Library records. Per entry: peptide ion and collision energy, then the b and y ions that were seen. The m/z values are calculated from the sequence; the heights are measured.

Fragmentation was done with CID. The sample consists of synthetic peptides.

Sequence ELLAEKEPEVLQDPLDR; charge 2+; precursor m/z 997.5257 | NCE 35
peak 356.218 / 2 = b3
peak 427.255 / 1 = b4
peak 500.283 / 60 = y4
peak 556.298 / 5 = b5
peak 615.310 / 5 = y5
peak 684.393 / 5 = b6
peak 719.880 / 7 = y12²⁺
peak 743.368 / 5 = y6
peak 784.402 / 3 = y13²⁺
peak 796.414 / 9 = b14²⁺
peak 813.435 / 27 = b7
peak 819.920 / 6 = y14²⁺
peak 856.452 / 14 = y7
peak 876.462 / 5 = y15²⁺
peak 910.488 / 1 = b8
peak 933.004 / 20 = y16²⁺
peak 955.521 / 11 = y8
peak 1039.531 / 4 = b9
peak 1084.563 / 2 = y9
peak 1138.599 / 5 = b10
peak 1181.616 / 100 = y10
peak 1251.683 / 4 = b11
peak 1310.659 / 37 = y11
peak 1379.742 / 4 = b12
peak 1438.754 / 14 = y12
peak 1494.769 / 43 = b13
peak 1567.796 / 6 = y13
peak 1638.833 / 1 = y14
peak 1819.932 / 11 = b16

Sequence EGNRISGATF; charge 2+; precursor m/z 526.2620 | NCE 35
peak 166.086 / 31 = y1
peak 267.134 / 85 = y2
peak 338.171 / 4 = y3
peak 357.680 / 2 = b7²⁺
peak 393.199 / 6 = b8²⁺
peak 395.193 / 12 = y4
peak 443.723 / 100 = b9²⁺
peak 457.215 / 10 = b4
peak 461.741 / 4 = y9²⁺
peak 482.225 / 29 = y5
peak 570.299 / 33 = b5
peak 595.309 / 8 = y6
peak 657.331 / 27 = b6
peak 714.353 / 8 = b7
peak 785.390 / 83 = b8
peak 886.438 / 44 = b9
peak 922.474 / 4 = y9

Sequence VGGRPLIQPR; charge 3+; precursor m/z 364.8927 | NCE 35
peak 157.097 / 2 = b2
peak 272.172 / 3 = y2
peak 347.224 / 2 = b7²⁺
peak 400.230 / 3 = y3
peak 411.253 / 1 = b8²⁺
peak 468.791 / 13 = y8²⁺
peak 497.301 / 100 = y9²⁺
peak 580.357 / 1 = b6

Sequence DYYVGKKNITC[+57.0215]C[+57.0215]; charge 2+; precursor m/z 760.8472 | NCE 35
peak 279.098 / 19 = b2
peak 339.079 / 22 = y2
peak 398.178 / 2 = y6²⁺
peak 440.127 / 17 = y3
peak 442.161 / 36 = b3
peak 490.736 / 6 = y8²⁺
peak 540.270 / 21 = y9²⁺
peak 541.229 / 15 = b4
peak 553.211 / 4 = y4
peak 591.811 / 2 = b10²⁺
peak 598.251 / 5 = b5
peak 621.802 / 53 = y10²⁺
peak 667.254 / 5 = y5
peak 671.827 / 15 = b11²⁺
peak 703.334 / 67 = y11²⁺
peak 726.346 / 2 = b6
peak 795.349 / 28 = y6
peak 854.441 / 10 = b7
peak 923.444 / 14 = y7
peak 968.484 / 6 = b8
peak 980.465 / 100 = y8
peak 1079.534 / 35 = y9
peak 1081.568 / 34 = b9
peak 1182.615 / 22 = b10
peak 1242.597 / 7 = y10
peak 1342.646 / 4 = b11

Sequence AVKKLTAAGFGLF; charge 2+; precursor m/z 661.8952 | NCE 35
peak 279.170 / 6 = y2
peak 299.208 / 4 = b3
peak 336.192 / 3 = y3
peak 356.739 / 1 = b7²⁺
peak 420.769 / 3 = b9²⁺
peak 427.303 / 6 = b4
peak 483.260 / 8 = y4
peak 494.303 / 52 = b10²⁺
peak 512.795 / 2 = y10²⁺
peak 522.814 / 26 = b11²⁺
peak 540.282 / 39 = y5
peak 576.842 / 49 = y11²⁺
peak 579.356 / 100 = b12²⁺
peak 611.319 / 24 = y6
peak 626.377 / 10 = y12²⁺
peak 641.434 / 36 = b6
peak 682.356 / 12 = y7
peak 712.472 / 32 = b7
peak 783.509 / 64 = b8
peak 840.530 / 17 = b9
peak 896.488 / 9 = y9
peak 987.599 / 58 = b10
peak 1024.583 / 22 = y10
peak 1044.620 / 13 = b11
peak 1152.678 / 8 = y11
peak 1157.704 / 3 = b12

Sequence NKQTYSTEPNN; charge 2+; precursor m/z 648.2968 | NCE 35
peak 243.145 / 3 = b2
peak 247.104 / 1 = y2
peak 318.161 / 1 = b5²⁺
peak 344.156 / 66 = y3
peak 371.204 / 3 = b3
peak 472.251 / 10 = b4
peak 473.199 / 14 = y4
peak 574.247 / 8 = y5
peak 582.270 / 9 = b10²⁺
peak 591.275 / 4 = y10²⁺
peak 635.315 / 52 = b5
peak 661.279 / 32 = y6
peak 722.347 / 11 = b6
peak 823.394 / 19 = b7
peak 824.342 / 21 = y7
peak 925.390 / 4 = y8
peak 952.437 / 100 = b8
peak 1053.448 / 10 = y9

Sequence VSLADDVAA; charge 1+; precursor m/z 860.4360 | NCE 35
peak 300.192 / 1 = b3
peak 486.256 / 6 = b5
peak 490.214 / 3 = y5
peak 561.251 / 2 = y6
peak 601.283 / 17 = b6
peak 674.336 / 10 = y7
peak 700.351 / 100 = b7
peak 761.368 / 3 = y8
peak 771.388 / 88 = b8

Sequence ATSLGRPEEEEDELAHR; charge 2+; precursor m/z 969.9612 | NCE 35
peak 312.178 / 2 = y2
peak 383.215 / 2 = y3
peak 496.299 / 17 = y4
peak 586.331 / 16 = b6
peak 625.342 / 71 = y5
peak 677.299 / 2 = y11²⁺
peak 683.383 / 1 = b7
peak 722.315 / 3 = b13²⁺
peak 740.369 / 15 = y6
peak 755.350 / 2 = y12²⁺
peak 778.857 / 1 = b14²⁺
peak 783.861 / 8 = y13²⁺
peak 812.426 / 20 = b8
peak 814.376 / 1 = b15²⁺
peak 840.403 / 6 = y14²⁺
peak 869.411 / 16 = y7
peak 882.905 / 8 = b16²⁺
peak 883.919 / 9 = y15²⁺
peak 934.443 / 4 = y16²⁺
peak 941.469 / 21 = b9
peak 998.454 / 12 = y8
peak 1070.511 / 14 = b10
peak 1127.496 / 17 = y9
peak 1199.554 / 14 = b11
peak 1256.539 / 1 = y10
peak 1314.581 / 100 = b12
peak 1353.592 / 49 = y11
peak 1443.623 / 19 = b13
peak 1556.708 / 6 = b14
peak 1627.745 / 19 = b15
peak 1764.803 / 27 = b16
peak 1766.830 / 1 = y15

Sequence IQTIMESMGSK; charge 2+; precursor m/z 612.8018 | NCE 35
peak 234.145 / 1 = y2
peak 242.150 / 27 = b2
peak 291.166 / 2 = y3
peak 319.644 / 1 = y6²⁺
peak 343.198 / 12 = b3
peak 385.165 / 2 = y7²⁺
peak 422.207 / 3 = y4
peak 441.707 / 2 = y8²⁺
peak 456.282 / 6 = b4
peak 509.239 / 7 = y5
peak 556.260 / 13 = y10²⁺
peak 587.322 / 7 = b5
peak 638.281 / 11 = y6
peak 716.365 / 4 = b6
peak 769.322 / 29 = y7
peak 803.397 / 2 = b7
peak 882.406 / 22 = y8
peak 934.437 / 4 = b8
peak 983.454 / 100 = y9
peak 991.459 / 1 = b9
peak 1078.491 / 4 = b10
peak 1111.512 / 2 = y10

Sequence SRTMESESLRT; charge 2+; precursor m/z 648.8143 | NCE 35
peak 244.140 / 6 = b2
peak 276.167 / 3 = y2
peak 345.188 / 3 = b3
peak 389.251 / 4 = y3
peak 411.204 / 1 = y7²⁺
peak 454.693 / 3 = b8²⁺
peak 476.229 / 48 = b4
peak 511.235 / 3 = b9²⁺
peak 527.248 / 3 = y9²⁺
peak 589.285 / 100 = b10²⁺
peak 605.271 / 50 = b5
peak 692.303 / 55 = b6
peak 821.346 / 61 = b7
peak 908.378 / 14 = b8
peak 952.440 / 22 = y8
peak 1021.462 / 20 = b9
peak 1053.488 / 38 = y9